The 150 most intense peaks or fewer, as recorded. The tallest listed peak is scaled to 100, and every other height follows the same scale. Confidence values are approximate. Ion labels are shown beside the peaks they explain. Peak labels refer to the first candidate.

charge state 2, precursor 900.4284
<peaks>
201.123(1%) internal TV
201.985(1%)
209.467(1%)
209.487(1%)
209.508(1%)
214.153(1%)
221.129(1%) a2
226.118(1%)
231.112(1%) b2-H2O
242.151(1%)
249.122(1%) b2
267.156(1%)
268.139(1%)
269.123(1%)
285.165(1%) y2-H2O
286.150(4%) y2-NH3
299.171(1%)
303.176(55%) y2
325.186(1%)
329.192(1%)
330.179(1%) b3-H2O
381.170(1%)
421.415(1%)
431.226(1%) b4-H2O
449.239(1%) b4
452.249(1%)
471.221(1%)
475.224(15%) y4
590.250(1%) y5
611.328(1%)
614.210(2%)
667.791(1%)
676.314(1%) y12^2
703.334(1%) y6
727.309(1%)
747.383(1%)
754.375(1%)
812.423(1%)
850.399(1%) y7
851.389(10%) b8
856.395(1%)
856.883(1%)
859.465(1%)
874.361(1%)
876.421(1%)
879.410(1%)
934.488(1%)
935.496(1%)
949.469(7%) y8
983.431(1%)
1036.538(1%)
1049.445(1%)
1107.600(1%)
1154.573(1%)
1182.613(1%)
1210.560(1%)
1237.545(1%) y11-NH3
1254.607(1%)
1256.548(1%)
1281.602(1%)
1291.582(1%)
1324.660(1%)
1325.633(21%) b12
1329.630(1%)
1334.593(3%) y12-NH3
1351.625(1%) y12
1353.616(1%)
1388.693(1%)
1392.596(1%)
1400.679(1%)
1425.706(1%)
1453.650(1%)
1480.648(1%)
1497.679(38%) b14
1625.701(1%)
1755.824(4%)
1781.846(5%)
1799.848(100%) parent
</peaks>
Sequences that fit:
1) FTVTPPADVFIDGDQR with a sodium ion in place of a proton (+21.982 Da); the site is not settled (40%)
Observed mass: 1798.842 Da

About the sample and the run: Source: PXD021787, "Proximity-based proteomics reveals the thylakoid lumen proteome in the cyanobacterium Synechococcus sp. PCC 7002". Organisms in this study: Synechococcus sp. and Picosynechococcus sp. PCC 7002. Experimental condition: strain: PCC 7002; material: cells; medium: A+ medium, 37 °C, continuous light; treatment: biotin-phenol 2.5 mM 30 min then H2O2 10 mM 1 min (APEX2 labelling); extract: streptavidin enrichment of biotinylated proteins, on-bead trypsin digest. Peptides were produced with trypsin as the protease. Acquisition instrument: Q Exactive HF-X. Charge deconvolution was applied to those fragments whose charge was readable.